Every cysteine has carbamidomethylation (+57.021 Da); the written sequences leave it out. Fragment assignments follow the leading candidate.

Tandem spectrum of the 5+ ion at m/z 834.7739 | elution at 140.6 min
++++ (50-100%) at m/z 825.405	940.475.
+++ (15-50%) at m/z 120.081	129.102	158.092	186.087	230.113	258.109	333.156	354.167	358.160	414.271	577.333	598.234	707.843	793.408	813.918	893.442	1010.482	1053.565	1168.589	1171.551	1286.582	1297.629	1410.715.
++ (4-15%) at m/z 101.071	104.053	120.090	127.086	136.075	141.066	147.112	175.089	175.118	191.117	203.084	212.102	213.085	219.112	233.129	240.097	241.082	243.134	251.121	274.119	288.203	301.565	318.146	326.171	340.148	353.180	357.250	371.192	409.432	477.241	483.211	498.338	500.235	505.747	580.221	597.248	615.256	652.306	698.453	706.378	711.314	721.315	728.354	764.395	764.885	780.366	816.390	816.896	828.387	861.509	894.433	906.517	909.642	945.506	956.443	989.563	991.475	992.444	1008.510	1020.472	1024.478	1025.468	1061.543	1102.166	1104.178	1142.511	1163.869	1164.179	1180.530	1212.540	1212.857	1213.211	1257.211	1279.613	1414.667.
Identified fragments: M immonium (104.053), F immonium (120.081), Y immonium (136.075), a2 (158.092), y1 (175.118), b2 (186.087), y2 (288.203), b3 (333.156), y12++ (721.315), y16++ (956.443), y8-NH3 (991.475), y8 (1008.510), y17++ (1020.472), y31+++ (1212.540)
Best match: NAFAMFDADNTGHISEDYMKDLLENM[Oxidation]GDNFSKDEIR - 85%
Chemical formula: C177H265N47O64S3; Theoretical neutral mass: 4168.8089 Da; Share of listed intensity explained: 14%; Bond coverage: 9 of 35; Order not shown by the fragments: N1-A2, A4-M5, F6-M19, D21-E24, N25-D28, N29-E34
Further peaks fit a co-eluting peptide: QELEDLFSEYGPLK/2 at m/z 834.41, with y1 (147.112), b2 (258.109), y3 (357.250), b3 (371.192), y4 (414.271), b4 (500.235), y5 (577.333), y6 (706.378), y7 (793.408), y8 (940.475), y9 (1053.565), y10 (1168.589), y11 (1297.629), y12 (1410.715)

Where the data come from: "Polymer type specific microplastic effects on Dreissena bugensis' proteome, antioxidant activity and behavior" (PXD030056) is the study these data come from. Biological source: Dreissena rostriformis bugensis. Quagga mussels (Dreissena bugensis) were exposed for nine days to microplastic particles of polyamide, polyethylene terephthalate, polystyrene or polylactic acid, or to ground mussel shell as a natural particle control. Behaviour, antioxidant enzyme activity and the digestive gland proteome were compared between exposure groups. Proteolysis: trypsin. Tandem mass spectra were obtained on Q Exactive HF-X.